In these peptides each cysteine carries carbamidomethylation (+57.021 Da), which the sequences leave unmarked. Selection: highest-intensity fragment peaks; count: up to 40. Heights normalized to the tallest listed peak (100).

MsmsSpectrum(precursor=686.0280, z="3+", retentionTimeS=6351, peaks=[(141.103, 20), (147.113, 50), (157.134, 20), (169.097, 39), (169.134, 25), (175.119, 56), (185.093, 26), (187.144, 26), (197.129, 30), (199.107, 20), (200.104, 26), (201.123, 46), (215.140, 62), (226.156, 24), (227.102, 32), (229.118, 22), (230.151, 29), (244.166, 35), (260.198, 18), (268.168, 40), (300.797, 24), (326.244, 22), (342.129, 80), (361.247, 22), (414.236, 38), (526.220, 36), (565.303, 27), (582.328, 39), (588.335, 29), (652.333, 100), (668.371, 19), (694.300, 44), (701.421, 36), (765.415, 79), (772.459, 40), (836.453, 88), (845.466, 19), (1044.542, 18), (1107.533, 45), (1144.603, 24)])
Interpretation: LTAQPAPSPEDLALSM[Oxidation]GTIK
Match probability: 0.99
Mods: oxidation on M16
Error: +3.1 ppm
Explained intensity: 74%
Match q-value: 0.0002
Marked peaks: 141.103: internal PA-CO, 147.113: y_1, 169.097: internal PA, 185.093: internal PS, 187.144: a_2, 197.129: b_2-H2O, 199.107: internal PE-CO, 200.104: internal AQ, 201.123: y_4-NH3++, 215.140: b_2, 227.102: internal PE, 229.118: internal DL, 260.198: y_2, 268.168: b_3-H2O, 342.129: internal PED, 361.247: y_3, 414.236: b_4, 565.303: y_5, 582.328: b_6, 588.335: y_6-CH4SO, 652.333: y_6, 701.421: y_7-CH4SO, 765.415: y_7, 772.459: y_8-CH4SO, 836.453: y_8, 845.466: b_9-H2O, 1107.533: b_11

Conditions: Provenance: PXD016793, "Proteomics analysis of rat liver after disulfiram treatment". The sample analysed here came from Rattus norvegicus. Sample details: strain: Sprague-Dawley; material: liver; treatment: none (standard diet alone); dose: 0 mg/kg body weight; medium: standard diet; time: 12 weeks. Protease: trypsin. Acquired on Q Exactive with HCD.